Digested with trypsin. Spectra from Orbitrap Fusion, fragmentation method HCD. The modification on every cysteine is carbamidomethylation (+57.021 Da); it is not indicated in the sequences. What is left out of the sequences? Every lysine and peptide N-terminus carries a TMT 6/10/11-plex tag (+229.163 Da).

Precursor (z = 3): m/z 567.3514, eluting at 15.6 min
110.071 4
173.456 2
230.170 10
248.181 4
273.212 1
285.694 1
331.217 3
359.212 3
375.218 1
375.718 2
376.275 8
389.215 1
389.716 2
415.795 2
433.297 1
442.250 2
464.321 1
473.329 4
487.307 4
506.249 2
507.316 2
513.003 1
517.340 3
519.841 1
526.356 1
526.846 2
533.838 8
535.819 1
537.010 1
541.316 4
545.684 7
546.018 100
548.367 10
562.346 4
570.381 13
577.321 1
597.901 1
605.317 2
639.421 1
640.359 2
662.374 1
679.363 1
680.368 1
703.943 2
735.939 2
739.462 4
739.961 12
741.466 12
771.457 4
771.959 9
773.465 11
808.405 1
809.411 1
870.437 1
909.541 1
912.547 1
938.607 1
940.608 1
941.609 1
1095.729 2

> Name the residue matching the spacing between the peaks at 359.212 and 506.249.
A residue mass of 147.035, that of methionine (M) with oxidation, matches the observed gap of 147.037.

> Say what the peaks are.
y1 +K 376.275, y2 +P 473.329, y3 +P 570.381, y3++ 285.694, y4++ +K 464.321, y6 +PA 1095.729, y6++ 548.367, y7++ +V 597.901, b1 +E 359.212, b2 +M(+15.99) 506.249, b3 +V 605.317, b2-CH4SO 442.250, b3-CH4SO 541.316, a1 331.217, a3 577.321, parent-CH4SO+++ 546.018, whole tag 230.170

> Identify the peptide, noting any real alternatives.
EM(+15.99)VPAKPPK (confident)

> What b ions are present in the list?
b1, b2 and b3.